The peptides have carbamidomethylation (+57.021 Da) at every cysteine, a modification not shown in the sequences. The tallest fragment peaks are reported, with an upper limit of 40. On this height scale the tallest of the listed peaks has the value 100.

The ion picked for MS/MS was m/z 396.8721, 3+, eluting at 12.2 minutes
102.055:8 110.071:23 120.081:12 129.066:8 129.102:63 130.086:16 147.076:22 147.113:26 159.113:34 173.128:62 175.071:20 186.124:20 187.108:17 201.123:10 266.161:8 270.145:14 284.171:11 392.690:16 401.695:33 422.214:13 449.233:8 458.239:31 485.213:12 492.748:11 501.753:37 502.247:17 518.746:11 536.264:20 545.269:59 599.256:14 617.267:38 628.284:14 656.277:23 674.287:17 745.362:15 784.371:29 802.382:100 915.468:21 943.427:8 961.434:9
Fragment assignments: 802.38 is y6, 129.10 is y1-18, 173.13 is int SL-28, 545.27 is y9(2+), 617.27 is y4, 501.75 is y8(2+), 159.11 is a2, 401.70 is y6(2+), 458.24 is y7(2+), 784.37 is y6-18, 147.11 is y1, 110.07 is imm. H, 147.08 is int SS-28, 915.47 is y7, 536.26 is y9-18(2+), 175.07 is int SS, 186.12 is int GK, 187.11 is b2, 130.09 is y1-17, 392.69 is y6-18(2+), 745.36 is y5, 599.26 is y4-18, 485.21 is y3-17, 284.17 is y2, 492.75 is y8-18(2+), 201.12 is int SL, 266.16 is y2-18, 449.23 is y7-18(2+)
Putative IDs:
1) VSSLGKDW[Dioxidation]HK	strong
Mods: dioxidation on W8 | Molecular formula: C52H81N15O17 | Intensity explained: 83% | Backbone bonds with an ion: 8 of 9 | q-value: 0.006 | From protein: Cysteine-rich protein 2 (CRIP2, P52943) | Protein's organism: Homo sapiens

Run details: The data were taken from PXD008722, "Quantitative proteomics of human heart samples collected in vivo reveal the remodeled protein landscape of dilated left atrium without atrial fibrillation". The origin of the sample is Homo sapiens. Conditions of this sample: material: right atrium biopsy; clinical group: mitral valve regurgitation; fraction: 2. Enzyme: trypsin. Instrument: Q Exactive (fragmentation by HCD).